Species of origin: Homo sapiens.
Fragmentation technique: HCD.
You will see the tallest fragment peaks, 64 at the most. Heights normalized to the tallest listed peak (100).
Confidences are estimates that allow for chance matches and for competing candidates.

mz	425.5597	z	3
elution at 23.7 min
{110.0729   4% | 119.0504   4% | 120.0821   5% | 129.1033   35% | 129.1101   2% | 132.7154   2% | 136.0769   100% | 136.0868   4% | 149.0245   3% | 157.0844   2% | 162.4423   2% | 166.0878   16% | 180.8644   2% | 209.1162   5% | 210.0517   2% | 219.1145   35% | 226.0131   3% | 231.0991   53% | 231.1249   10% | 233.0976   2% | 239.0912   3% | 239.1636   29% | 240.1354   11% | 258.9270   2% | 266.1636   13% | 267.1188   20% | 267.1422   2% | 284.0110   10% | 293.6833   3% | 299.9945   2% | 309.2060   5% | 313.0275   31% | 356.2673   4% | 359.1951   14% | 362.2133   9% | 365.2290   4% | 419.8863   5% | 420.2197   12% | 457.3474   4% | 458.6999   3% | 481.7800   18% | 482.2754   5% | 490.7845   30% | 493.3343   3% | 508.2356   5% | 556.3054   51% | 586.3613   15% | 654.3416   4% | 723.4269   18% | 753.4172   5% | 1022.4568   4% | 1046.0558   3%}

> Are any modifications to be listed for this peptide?
No modifications to list.

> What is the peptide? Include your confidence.
1. YMEKHKVKPD, 0.99

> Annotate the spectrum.
231.0991 = y2, 359.1951 = y3, 586.3613 = y5, 293.6833 = y5(2+), 723.4269 = y6, 362.2133 = y6(2+), 490.7845 = y8(2+), 556.3054 = y9(2+), 481.7800 = y8-H2O(2+), 482.2754 = y8-NH3(2+), 267.1188 = a2, 419.8863 = prec-NH3(3+), 266.1636 = int(KH), 356.2673 = int(KVK), 110.0729 = imm H, 136.0769 = imm Y

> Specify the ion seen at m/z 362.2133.
At m/z 362.2133 the ion is y6(2+), which denotes the last 6 residues (HKVKPD), charge 2+.